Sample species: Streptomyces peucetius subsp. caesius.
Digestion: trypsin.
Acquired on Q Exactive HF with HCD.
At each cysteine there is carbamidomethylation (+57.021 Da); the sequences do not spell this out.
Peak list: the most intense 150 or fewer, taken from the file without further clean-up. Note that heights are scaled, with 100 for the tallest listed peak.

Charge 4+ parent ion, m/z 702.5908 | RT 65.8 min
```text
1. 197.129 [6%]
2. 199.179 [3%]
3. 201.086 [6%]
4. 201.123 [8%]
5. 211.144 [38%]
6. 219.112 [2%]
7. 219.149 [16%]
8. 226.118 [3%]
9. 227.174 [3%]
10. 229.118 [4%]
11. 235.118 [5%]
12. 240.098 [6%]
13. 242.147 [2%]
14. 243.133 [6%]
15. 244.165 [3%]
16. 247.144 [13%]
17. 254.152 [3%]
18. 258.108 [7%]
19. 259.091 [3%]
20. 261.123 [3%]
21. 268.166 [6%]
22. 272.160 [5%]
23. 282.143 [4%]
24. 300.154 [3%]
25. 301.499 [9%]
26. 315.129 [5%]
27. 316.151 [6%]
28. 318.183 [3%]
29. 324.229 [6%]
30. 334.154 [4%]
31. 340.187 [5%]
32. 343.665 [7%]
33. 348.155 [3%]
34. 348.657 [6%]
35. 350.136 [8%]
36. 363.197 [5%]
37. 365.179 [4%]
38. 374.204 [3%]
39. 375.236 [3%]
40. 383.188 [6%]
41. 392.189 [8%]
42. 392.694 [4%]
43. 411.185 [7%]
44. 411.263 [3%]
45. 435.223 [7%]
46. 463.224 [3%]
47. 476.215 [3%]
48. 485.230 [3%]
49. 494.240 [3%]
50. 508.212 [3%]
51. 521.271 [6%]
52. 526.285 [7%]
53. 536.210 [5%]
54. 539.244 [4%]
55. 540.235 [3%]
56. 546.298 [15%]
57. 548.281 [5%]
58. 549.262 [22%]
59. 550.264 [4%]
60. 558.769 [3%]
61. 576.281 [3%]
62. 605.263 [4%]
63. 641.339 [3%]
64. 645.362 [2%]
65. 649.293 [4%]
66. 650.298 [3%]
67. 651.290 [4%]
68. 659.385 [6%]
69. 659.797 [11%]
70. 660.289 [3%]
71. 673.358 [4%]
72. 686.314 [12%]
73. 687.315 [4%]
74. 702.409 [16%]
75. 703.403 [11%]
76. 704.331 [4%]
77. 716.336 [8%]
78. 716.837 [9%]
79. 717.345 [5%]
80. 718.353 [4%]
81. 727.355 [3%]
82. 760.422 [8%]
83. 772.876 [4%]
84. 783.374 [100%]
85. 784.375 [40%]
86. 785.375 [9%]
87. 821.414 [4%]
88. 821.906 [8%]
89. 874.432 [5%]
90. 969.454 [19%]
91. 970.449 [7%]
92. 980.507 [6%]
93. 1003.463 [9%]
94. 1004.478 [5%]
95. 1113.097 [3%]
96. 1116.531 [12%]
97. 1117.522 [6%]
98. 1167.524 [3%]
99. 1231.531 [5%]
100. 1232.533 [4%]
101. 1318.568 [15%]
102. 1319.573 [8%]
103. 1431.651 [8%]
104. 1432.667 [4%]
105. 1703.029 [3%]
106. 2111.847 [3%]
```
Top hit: VFAEQEGLEYPLLSDFWPHGETSR
ID confidence: firm, 99%
Competing matches: -
Modified residues: none
Cleavages seen: 16 of 23
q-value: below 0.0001
Precursor neutral mass: 2806.334 Da
Residues whose order the peaks leave open: V1-F2, E4-E6, G7-L8, G20-E21, T22-R24
Explained peaks: int LL-CO at 199.179 | int AE at 201.086 | int LS at 201.123 | int PL at 211.144 | int FA at 219.112 | a2 at 219.149 | int LL at 227.174 | int PH at 235.118 | int EQ-H2O at 240.098 | int LE at 243.133 | b2 at 247.144 | int EQ at 258.108 | int YP at 261.123 | int EGL-H2O at 282.143 | int EGL at 300.154 | int QEG at 315.129 | int LSD at 316.151 | b3 at 318.183 | int PLL at 324.229 | int FW at 334.154 | y6(2+) at 343.665 | int FAE at 348.155 | int SDF at 350.136 | y3 at 363.197 | int YPL at 374.204 | y7-H2O(2+) at 383.188 | y7(2+) at 392.189 | y7(2+) M+1 at 392.694 | y10(3+) at 411.185 | int PLLS at 411.263 | int FAEQ at 476.215 | y8(2+) at 485.230 | int PLLSD at 526.285 | int SDFW at 536.210 | y5 at 549.262 | y5 M+1 at 550.264 | y9(2+) at 558.769 | y11-NH3(2+) at 651.290 | y11(2+) at 659.797 | int PLLSDF at 673.358 | y6 at 686.314 | y6 M+1 at 687.315 | b6 at 704.331 | y12(2+) at 716.336 | y12(2+) M+1 at 716.837 | y12(2+) M+2 at 717.345 | y13(2+) at 772.876 | y7 at 783.374 | y7 M+1 at 784.375 | y7 M+2 at 785.375 | y14(2+) at 821.414 | b8 at 874.432 | y8 at 969.454 | b9 at 1003.463 | y9 at 1116.531 | y10 at 1231.531 | y10 M+1 at 1232.533 | y11 at 1318.568 | y11 M+1 at 1319.573 | y12 at 1431.651